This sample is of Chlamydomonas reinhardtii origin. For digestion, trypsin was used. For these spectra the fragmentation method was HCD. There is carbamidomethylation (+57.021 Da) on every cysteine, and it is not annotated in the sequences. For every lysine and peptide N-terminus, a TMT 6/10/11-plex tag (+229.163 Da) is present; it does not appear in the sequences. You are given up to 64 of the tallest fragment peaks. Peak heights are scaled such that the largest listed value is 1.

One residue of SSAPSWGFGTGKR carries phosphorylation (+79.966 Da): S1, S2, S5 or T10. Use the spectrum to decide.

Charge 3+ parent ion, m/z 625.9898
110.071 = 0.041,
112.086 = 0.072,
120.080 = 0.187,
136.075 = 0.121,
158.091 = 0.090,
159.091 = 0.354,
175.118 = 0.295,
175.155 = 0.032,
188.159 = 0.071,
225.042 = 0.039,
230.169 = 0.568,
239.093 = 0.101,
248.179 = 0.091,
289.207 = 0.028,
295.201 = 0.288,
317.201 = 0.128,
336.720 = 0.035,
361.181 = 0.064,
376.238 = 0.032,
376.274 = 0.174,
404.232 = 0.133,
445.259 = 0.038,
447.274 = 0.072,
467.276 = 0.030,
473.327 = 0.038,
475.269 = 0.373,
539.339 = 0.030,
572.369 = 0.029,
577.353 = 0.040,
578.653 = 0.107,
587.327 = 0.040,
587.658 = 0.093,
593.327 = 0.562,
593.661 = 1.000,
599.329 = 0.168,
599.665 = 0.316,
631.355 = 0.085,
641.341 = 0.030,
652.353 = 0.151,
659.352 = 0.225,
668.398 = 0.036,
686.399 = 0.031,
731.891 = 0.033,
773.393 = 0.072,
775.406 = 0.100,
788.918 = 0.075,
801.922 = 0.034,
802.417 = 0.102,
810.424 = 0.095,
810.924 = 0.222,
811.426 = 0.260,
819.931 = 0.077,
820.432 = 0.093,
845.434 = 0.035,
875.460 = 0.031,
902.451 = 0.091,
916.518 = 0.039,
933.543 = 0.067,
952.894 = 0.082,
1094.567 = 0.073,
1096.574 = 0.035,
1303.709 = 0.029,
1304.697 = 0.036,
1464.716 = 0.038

Ion(s) b5 at 659.352, b6 at 845.434 and b7 at 902.451: match for T10, no match for S5. On the basis of b2 at 404.232, b3 at 475.269 and b5 at 659.352, the site that fits is T10, not S2. Fits T10, not S1: b2 at 404.232, b3 at 475.269 and b5 at 659.352. The modification lies on T10, hence SSAPSWGFGT[Phospho]GKR.

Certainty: 0.99
Assignments:
175.12  y1
295.20  y3²⁺
317.20  b1
404.23  b2
475.27  b3
659.35  b5
845.43  b6
902.45  b7
158.09  y1-NH3
572.37  y3-NH3
336.72  y4-H3PO4²⁺
933.54  y7-H3PO4
467.28  y7-H3PO4²⁺
1303.71  y10-H3PO4
652.35  y10-H3PO4²⁺
641.34  b5-H2O
289.21  a1
376.24  a2
447.27  a3
631.36  a5
593.33  parent-H3PO4³⁺
112.09  R-NH3 immonium
120.08  F immonium
159.09  W immonium
230.17  cleaved tag
593.66  parent-H3PO4³⁺ iso1